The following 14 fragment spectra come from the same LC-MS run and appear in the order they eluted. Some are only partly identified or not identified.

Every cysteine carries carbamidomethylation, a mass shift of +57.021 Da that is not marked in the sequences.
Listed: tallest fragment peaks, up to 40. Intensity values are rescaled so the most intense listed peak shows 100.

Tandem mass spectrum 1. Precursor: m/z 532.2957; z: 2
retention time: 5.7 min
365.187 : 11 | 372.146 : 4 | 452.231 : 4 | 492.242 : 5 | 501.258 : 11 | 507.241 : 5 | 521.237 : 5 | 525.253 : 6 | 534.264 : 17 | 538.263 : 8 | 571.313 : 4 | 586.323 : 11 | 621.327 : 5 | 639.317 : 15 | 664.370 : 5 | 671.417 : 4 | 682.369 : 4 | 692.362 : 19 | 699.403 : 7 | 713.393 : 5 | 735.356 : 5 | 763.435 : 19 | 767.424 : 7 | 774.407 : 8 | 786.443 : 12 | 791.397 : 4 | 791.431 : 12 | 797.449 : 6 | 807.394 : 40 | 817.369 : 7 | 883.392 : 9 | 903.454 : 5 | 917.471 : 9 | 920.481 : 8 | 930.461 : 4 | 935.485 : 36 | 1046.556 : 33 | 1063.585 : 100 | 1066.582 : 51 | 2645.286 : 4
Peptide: KKDDVISMK (prob. 99%)
Bonds covered: 7 of 8
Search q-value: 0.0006
Neutral mass: 1062.577 Da
Residues whose order the peaks leave open: D4-V5
Identified fragments: {"y3": 365.187, "b5": 586.323, "b6-NH3": 682.369, "y6": 692.362, "b6": 699.403, "b7": 786.443, "y7": 807.394, "b8": 917.471, "y8": 935.485, "precursor": 1063.585}

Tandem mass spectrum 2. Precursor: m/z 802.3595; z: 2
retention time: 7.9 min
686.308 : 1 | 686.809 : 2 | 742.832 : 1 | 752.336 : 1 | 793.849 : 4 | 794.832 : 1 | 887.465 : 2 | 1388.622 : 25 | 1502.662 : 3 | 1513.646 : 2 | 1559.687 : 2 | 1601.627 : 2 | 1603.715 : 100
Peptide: TNPDECGNGENLKR (prob. 60%)
Neutral mass: 1602.704 Da
Identified fragments: {"y12-NH3++": 686.308, "y12-NH3++ 13C": 686.809, "y13-H2O++": 742.832, "precursor-NH3++": 793.849, "y8": 887.465, "y12": 1388.622, "y13": 1502.662, "precursor": 1603.715}

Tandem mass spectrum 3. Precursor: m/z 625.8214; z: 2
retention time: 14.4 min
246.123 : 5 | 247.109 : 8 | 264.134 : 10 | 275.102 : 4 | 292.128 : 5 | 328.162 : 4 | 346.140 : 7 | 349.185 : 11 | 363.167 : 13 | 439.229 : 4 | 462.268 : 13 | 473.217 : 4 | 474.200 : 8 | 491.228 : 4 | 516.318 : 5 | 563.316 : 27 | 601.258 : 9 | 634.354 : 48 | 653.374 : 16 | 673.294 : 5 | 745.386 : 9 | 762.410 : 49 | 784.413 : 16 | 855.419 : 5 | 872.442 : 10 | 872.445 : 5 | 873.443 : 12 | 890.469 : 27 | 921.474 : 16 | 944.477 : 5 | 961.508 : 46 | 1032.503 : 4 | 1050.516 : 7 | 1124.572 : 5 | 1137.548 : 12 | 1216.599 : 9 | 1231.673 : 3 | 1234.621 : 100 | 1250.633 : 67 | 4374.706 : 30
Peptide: LSEHMHEIVR (prob. 90%)
Bonds covered: 6 of 9
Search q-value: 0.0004
Neutral mass: 1249.628 Da
Residues whose order the peaks leave open: E7-R10
Identified fragments: {"y4": 516.318, "y5": 653.374, "y6": 784.413, "y7": 921.474, "y8-H2O": 1032.503, "y8": 1050.516, "y9": 1137.548, "precursor": 1250.633}

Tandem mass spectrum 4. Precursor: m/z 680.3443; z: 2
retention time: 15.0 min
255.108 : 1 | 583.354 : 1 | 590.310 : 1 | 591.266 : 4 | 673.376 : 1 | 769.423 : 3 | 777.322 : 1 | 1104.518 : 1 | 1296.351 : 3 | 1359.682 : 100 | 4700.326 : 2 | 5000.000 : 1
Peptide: VRDVLADQCQR (prob. 90%)
Bonds covered: 3 of 10
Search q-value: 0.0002
Neutral mass: 1358.674 Da
Residues whose order the peaks leave open: V1-R2, D3-L5, A6-D7, Q8-R11
Identified fragments: {"b5": 583.354, "y4": 591.266, "b7": 769.423, "y6": 777.322, "y9": 1104.518, "precursor": 1359.682}

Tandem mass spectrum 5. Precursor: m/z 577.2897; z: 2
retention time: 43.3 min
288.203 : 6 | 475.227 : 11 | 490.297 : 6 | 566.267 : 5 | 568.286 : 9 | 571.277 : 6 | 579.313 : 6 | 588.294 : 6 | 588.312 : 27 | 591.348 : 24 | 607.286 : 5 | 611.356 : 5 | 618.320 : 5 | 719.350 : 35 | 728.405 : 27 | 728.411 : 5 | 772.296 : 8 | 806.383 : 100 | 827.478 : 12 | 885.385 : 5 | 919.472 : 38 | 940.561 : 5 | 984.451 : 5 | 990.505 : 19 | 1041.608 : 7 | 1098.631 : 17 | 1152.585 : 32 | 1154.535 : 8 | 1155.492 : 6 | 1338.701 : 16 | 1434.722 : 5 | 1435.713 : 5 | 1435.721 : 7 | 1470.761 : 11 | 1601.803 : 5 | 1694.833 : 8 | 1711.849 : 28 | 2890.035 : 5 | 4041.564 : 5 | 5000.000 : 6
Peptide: YAISMLNEGR (prob. 99%)
Bonds covered: 6 of 9
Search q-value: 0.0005
Neutral mass: 1152.565 Da
Residues whose order the peaks leave open: N7-R10
Identified fragments: {"y4": 475.227, "b5": 566.267, "precursor-H2O++": 568.286, "y5-NH3": 571.277, "y5": 588.312, "y6": 719.350, "y7": 806.383, "y8": 919.472, "y9": 990.505}

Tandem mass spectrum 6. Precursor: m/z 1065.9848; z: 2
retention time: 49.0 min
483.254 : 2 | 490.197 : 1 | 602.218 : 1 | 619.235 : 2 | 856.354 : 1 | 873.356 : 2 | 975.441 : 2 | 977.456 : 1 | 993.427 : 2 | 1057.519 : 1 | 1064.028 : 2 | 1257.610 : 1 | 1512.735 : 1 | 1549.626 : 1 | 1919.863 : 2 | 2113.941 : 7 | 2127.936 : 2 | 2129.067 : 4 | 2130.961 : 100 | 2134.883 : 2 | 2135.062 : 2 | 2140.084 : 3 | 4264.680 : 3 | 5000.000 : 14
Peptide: NPYDEPSAPGKPEVSDWDK (prob. 90%)
Bonds covered: 5 of 18
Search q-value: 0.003
Neutral mass: 2129.955 Da
Residues whose order the peaks leave open: N1-P2, Y3-D4, P6-A8, P9-K11, P12-K19
Identified fragments: {"b4": 490.197, "b5": 619.235, "b8-H2O": 856.354, "y8": 975.441, "y11": 1257.610, "y14": 1512.735, "y17": 1919.863, "precursor": 2130.961}

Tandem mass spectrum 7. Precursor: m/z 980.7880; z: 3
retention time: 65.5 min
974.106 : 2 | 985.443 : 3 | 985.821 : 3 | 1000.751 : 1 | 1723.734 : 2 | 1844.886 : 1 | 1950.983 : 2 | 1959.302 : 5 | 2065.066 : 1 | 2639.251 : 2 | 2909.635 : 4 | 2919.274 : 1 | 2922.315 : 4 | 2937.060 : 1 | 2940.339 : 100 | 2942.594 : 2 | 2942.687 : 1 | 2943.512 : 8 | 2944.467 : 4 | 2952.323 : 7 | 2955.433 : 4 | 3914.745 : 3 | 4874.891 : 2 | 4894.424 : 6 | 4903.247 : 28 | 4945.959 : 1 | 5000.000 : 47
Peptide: WDCGDNELHAIQFHPSGSLIATGGSDR (prob. 60%)
Neutral mass: 2939.342 Da
Identified fragments: {"b14": 1723.734, "y19": 1950.983, "y25": 2639.251, "precursor": 2940.339}

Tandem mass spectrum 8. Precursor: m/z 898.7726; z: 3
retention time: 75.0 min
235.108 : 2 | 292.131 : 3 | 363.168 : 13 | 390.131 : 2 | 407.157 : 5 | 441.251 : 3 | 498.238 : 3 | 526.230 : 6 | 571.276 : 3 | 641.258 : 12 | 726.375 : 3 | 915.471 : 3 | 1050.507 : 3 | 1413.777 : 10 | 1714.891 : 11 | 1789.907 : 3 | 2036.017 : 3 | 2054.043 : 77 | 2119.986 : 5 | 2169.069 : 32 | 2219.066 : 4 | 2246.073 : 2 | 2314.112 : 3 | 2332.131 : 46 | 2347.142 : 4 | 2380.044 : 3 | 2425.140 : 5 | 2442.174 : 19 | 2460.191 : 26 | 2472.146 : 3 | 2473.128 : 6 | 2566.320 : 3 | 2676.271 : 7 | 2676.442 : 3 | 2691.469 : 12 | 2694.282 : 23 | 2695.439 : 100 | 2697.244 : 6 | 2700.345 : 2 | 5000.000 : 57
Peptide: AYQYDPQNPMVLNHLANHFFFK (prob. 90%)
Bonds covered: 6 of 21
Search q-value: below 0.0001
Neutral mass: 2693.296 Da
Residues whose order the peaks leave open: A1-Y2, P6-N8, P9-F19, F20-K22
Identified fragments: {"b2": 235.108, "YQ internal": 292.131, "b3": 363.168, "QYD internal": 407.157, "y3": 441.251, "a4": 498.238, "b4": 526.230, "b5": 641.258, "y14": 1714.891, "y17": 2054.043, "y18": 2169.069, "y19-H2O": 2314.112, "y19": 2332.131, "y20-H2O": 2442.174, "y20": 2460.191, "precursor": 2694.282}

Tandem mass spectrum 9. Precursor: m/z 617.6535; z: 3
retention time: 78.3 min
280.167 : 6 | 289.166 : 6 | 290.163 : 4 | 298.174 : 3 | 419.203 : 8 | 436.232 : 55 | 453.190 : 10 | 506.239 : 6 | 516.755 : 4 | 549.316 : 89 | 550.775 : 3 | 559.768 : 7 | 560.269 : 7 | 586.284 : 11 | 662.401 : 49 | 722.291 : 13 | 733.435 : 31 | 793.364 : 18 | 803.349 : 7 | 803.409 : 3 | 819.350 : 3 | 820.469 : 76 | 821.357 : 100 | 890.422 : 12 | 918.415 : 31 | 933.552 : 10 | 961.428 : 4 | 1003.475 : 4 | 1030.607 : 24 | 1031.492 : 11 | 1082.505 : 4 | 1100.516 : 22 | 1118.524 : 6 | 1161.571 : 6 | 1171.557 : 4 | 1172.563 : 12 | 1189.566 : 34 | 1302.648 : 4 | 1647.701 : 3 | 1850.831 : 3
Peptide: WEHPDGVPISAIIFGGR (prob. 99%)
Bonds covered: 10 of 16
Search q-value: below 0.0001
Neutral mass: 1849.939 Da
Residues whose order the peaks leave open: W1-H3, P4-G6, G15-R17
Identified fragments: {"y3": 289.166, "y4-NH3": 419.203, "y4": 436.232, "b3": 453.190, "y5": 549.316, "b10++": 559.768, "b10++ 13C": 560.269, "b11-H2O++": 586.284, "y6": 662.401, "b6": 722.291, "y7": 733.435, "a7": 793.364, "b7-H2O": 803.349, "y8": 820.469, "b7": 821.357, "a8": 890.422, "b8": 918.415, "y9": 933.552, "y10": 1030.607, "b9": 1031.492, "b10-H2O": 1100.516, "b10": 1118.524, "a11": 1161.571, "b11-H2O": 1171.557, "b11": 1189.566, "b12": 1302.648}

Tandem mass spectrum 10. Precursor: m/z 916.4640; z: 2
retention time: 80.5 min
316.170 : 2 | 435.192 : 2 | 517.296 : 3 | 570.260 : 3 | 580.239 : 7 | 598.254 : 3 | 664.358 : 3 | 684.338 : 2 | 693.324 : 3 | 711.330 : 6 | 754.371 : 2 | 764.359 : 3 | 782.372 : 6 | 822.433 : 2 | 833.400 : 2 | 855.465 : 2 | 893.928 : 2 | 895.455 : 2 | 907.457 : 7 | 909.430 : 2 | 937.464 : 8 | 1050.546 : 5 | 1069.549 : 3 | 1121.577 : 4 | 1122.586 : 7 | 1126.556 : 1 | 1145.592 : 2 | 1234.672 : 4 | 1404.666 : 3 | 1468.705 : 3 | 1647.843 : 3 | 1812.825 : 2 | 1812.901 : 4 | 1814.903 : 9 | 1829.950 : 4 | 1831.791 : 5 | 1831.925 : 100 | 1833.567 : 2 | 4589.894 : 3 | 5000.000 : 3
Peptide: SPYSYLALDSAFQLEK (prob. 99%)
Bonds covered: 9 of 15
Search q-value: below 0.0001
Neutral mass: 1830.913 Da
Residues whose order the peaks leave open: S1-P2, Y3-S4, S10-A11, Q13-K16
Identified fragments: {"b4": 435.192, "y4": 517.296, "a5": 570.260, "b5-H2O": 580.239, "b5": 598.254, "y5": 664.358, "b6-H2O": 693.324, "b6": 711.330, "a7": 754.371, "b7-H2O": 764.359, "b7": 782.372, "y7": 822.433, "b8": 895.455, "precursor-H2O++": 907.457, "y8": 937.464, "y9": 1050.546, "y10": 1121.577, "y11": 1234.672, "y14": 1647.843}

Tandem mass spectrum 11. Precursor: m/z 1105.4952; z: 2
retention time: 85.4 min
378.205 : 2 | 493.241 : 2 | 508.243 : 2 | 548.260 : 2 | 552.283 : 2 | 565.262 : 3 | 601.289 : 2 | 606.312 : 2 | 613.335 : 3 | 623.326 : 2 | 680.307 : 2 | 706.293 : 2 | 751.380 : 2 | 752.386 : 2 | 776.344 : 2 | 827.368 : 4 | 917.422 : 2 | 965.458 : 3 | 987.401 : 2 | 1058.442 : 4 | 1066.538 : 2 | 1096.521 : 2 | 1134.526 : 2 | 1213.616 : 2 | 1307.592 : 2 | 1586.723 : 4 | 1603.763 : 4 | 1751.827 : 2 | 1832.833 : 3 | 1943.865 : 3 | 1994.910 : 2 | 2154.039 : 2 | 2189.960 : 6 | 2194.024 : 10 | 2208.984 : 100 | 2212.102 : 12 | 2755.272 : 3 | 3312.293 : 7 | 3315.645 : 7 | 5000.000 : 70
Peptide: FFSGLAQSGAWACFDEFNR (prob. 90%)
Bonds covered: 7 of 18
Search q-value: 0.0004
Neutral mass: 2208.976 Da
Residues whose order the peaks leave open: F1-L5, S8-W11, D15-R19
Identified fragments: {"b5": 552.283, "b6": 623.326, "y5": 680.307, "b7": 751.380, "y6": 827.368, "y7": 987.401, "y8": 1058.442, "b11-H2O": 1134.526}

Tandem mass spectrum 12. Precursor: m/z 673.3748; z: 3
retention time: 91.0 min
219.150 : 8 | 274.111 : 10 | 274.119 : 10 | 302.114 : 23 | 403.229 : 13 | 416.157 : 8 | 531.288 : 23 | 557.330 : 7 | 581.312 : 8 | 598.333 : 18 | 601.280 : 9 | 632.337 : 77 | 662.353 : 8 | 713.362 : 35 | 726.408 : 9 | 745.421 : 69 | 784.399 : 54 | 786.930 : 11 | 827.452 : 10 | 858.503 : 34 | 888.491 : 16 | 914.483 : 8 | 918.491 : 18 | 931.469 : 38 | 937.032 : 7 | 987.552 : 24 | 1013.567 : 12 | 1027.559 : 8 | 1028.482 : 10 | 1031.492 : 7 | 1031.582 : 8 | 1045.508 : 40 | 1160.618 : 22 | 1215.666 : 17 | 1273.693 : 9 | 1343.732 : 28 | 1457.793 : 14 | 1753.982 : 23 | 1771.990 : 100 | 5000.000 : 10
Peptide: FVSLLDKDIEILTQEVR (prob. 99%)
Bonds covered: 10 of 16
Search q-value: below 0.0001
Neutral mass: 2017.103 Da
Residues whose order the peaks leave open: F1-V2, S3-D6, E15-R17
Identified fragments: {"a2": 219.150, "y3": 403.229, "y4": 531.288, "y5": 632.337, "y6": 745.421, "y7": 858.503, "b8": 918.491, "y8": 987.552, "b9-H2O": 1013.567, "b9": 1031.582, "b10": 1160.618, "y10": 1215.666, "b11": 1273.693, "y11": 1343.732, "y15-H2O": 1753.982, "y15": 1771.990}

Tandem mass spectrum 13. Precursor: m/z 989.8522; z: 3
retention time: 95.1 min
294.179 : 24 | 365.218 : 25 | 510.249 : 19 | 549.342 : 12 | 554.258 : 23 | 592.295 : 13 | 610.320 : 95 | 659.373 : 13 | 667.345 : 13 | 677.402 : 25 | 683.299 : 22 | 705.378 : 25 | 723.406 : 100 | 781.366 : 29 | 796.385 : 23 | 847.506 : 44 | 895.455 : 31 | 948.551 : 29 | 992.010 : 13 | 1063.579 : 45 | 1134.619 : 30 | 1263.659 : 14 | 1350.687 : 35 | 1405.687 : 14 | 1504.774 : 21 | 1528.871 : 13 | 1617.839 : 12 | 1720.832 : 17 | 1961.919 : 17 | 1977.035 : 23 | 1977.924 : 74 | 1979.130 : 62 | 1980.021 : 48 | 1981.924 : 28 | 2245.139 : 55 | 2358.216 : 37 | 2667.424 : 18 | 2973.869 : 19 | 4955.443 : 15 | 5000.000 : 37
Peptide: NGEPLVLPNENIEVISEADTGVQALAFK (prob. 90%)
Bonds covered: 7 of 27
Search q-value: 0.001
Neutral mass: 2966.535 Da
Residues whose order the peaks leave open: N1-E3, P4-V6, P8-V22, A24-L25, F27-K28
Identified fragments: {"y2": 294.179, "y3": 365.218, "y5": 549.342, "b6": 610.320, "y6": 677.402, "b7": 723.406, "y21": 2245.139, "y22": 2358.216, "y25": 2667.424}

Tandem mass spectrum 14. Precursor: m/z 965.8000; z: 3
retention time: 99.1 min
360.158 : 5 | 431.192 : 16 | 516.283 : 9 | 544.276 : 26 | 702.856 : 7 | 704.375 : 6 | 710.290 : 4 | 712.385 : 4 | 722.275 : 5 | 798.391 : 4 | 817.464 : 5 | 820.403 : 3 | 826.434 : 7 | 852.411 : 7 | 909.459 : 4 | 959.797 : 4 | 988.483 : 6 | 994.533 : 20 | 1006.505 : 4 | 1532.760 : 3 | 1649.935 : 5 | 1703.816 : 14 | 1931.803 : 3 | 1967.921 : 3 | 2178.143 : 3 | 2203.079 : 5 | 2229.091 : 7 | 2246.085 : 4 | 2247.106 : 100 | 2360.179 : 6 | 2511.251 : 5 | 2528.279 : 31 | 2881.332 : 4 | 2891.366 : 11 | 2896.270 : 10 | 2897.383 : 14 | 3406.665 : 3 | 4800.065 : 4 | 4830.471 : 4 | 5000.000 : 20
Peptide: HYFATSLSVLEDQPMDMLLGLDMLR (prob. 90%)
Bonds covered: 6 of 24
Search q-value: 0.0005
Neutral mass: 2894.378 Da
Residues whose order the peaks leave open: H1-L7, S8-V9, L10-D12, P14-L18, G20-R25
Identified fragments: {"y12++": 702.856, "y6": 704.375, "y7": 817.464, "b7": 820.403, "precursor-H2O+++": 959.797, "b9-H2O": 988.483, "b9": 1006.505, "y13": 1532.760, "y21-NH3": 2360.179}

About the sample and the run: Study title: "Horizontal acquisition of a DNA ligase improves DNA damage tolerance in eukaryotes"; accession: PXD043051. organism=Adineta vaga. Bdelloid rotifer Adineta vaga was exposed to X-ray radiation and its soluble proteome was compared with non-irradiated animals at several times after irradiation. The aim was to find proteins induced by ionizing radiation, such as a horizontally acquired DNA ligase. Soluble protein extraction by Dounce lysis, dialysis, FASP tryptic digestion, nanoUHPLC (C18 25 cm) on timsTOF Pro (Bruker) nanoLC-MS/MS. Experimental condition: material: whole animal soluble protein extract. Proteins were proteolysed with trypsin. Instrument = timsTOF Pro.